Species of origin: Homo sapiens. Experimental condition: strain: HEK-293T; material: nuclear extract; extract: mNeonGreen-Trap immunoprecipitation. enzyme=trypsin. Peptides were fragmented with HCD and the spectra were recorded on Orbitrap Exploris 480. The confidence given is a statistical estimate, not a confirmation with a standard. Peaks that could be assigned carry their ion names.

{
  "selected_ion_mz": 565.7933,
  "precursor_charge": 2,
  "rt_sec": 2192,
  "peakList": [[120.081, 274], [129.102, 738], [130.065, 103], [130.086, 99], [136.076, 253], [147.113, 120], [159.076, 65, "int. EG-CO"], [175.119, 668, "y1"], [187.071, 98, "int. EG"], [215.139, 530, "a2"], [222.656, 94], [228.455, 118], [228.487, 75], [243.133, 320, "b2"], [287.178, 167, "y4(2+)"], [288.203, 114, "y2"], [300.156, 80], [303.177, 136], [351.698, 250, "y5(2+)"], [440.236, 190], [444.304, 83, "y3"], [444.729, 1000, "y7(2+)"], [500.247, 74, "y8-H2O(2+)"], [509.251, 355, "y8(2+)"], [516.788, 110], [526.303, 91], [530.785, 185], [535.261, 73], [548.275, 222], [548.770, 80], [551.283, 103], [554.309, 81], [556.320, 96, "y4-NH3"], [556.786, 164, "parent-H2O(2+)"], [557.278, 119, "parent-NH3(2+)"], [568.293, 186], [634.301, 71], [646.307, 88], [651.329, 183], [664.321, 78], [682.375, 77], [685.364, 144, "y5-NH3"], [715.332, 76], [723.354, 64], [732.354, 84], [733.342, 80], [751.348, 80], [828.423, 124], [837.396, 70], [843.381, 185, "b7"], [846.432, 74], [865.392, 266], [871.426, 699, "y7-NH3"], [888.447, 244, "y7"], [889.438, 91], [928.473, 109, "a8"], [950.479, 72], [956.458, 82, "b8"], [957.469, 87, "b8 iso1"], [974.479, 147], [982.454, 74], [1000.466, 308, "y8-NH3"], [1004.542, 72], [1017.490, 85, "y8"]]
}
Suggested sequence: LEEGEERLR
P(correct): 98%
Formula: C46H79N15O18
Monoisotopic mass: 1129.5728 Da
Error: -0.6 ppm
Share of listed intensity explained: 53%
Bond coverage: 7 of 8
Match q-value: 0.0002
Source protein: Disabled homolog 2-interacting protein (DAB2IP, Q5VWQ8)
Position in protein: 1081-1089
Observed mass: 1129.572 Da
Likely also present: RFSWSSNLM(ox)QHQR (3+, m/z 564.94): y2 303.18, y3 440.24, y4 568.29, b5 664.32, y5 715.33, b6 751.35, b7 865.39